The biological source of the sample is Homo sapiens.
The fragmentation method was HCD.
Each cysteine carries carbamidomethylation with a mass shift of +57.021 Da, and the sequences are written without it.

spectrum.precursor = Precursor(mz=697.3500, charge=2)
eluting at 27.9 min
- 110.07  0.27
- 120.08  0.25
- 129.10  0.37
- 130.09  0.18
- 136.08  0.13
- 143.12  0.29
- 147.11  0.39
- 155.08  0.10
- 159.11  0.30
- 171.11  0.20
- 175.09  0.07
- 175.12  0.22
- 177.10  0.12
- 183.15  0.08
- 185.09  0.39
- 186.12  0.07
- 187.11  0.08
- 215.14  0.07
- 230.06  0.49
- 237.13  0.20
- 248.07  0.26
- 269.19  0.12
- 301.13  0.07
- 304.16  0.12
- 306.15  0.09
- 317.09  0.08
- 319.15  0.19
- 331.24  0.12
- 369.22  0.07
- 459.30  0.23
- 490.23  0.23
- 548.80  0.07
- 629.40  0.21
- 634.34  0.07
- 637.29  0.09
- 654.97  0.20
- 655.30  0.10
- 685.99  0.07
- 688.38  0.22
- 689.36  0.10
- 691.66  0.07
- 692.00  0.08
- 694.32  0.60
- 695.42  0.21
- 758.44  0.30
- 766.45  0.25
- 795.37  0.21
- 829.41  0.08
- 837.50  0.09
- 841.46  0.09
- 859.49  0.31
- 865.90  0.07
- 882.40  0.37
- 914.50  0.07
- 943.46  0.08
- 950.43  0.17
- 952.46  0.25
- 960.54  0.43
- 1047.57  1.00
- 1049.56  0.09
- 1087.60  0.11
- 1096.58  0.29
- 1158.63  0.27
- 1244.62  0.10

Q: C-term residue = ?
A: Lysine, written K.

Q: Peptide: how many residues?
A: Number of residues: 13.

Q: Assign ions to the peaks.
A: y1 +K = 147.11, y3 +LA = 331.24, y4 +Q = 459.30, y6 +GI = 629.40, y7 +E = 758.44, y8 +T = 859.49, y9 +T = 960.54, y10 +S = 1047.57, b2 +SC = 248.07, y1-H2O = 129.10, y1-NH3 = 130.09, b2-H2O = 230.06, a3 = 319.15

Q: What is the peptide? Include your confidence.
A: SCVSTTEGIQLAK, firm, 99%

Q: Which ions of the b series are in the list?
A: b2.

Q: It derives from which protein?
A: Rho-related BTB domain-containing protein 3 (RHOBTB3, O94955), residues 154 to 166.